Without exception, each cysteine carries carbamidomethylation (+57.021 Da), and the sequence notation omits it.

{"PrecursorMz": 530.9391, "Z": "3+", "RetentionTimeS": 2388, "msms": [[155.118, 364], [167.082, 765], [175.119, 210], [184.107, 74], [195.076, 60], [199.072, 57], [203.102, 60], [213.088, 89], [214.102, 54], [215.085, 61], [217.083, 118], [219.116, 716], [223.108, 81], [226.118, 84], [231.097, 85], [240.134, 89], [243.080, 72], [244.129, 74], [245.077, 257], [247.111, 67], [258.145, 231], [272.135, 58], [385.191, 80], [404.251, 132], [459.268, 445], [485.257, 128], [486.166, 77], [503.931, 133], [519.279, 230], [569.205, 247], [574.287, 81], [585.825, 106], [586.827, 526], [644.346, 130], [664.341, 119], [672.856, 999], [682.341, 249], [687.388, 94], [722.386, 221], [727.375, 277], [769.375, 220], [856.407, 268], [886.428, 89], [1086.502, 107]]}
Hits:
1. M[Oxidation]VGDSNKRLDAVNR, confident
PTMs: oxidation on M1
Formula: C63H111N23O23S
Theoretical neutral mass: 1589.7944 Da
Share of listed intensity explained: 44%
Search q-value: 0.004
Residues the ladder does not order: S5-R8, A11-N13
Peaks accounted for:
672.856  y12++
219.116  a2
586.827  y10++
459.268  y4
722.386  y13++
175.119  y1
644.346  y11++
664.341  y12-NH3++
687.388  y6
886.428  b8-H2O
240.134  b3-CH4SO
574.287  y5
247.111  b2
272.135  y2-NH3

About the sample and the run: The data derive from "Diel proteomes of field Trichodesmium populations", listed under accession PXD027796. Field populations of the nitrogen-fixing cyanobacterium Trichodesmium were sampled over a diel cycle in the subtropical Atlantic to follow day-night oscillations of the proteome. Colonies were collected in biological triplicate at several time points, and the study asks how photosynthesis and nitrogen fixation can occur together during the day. The sample: organism: Trichodesmium; material: colonies of mixed morphology; setting: open ocean surface, subtropical Atlantic; extract: SDS protein extract, tryptic digest. Digestion enzyme: trypsin. Data were collected on Q Exactive HF.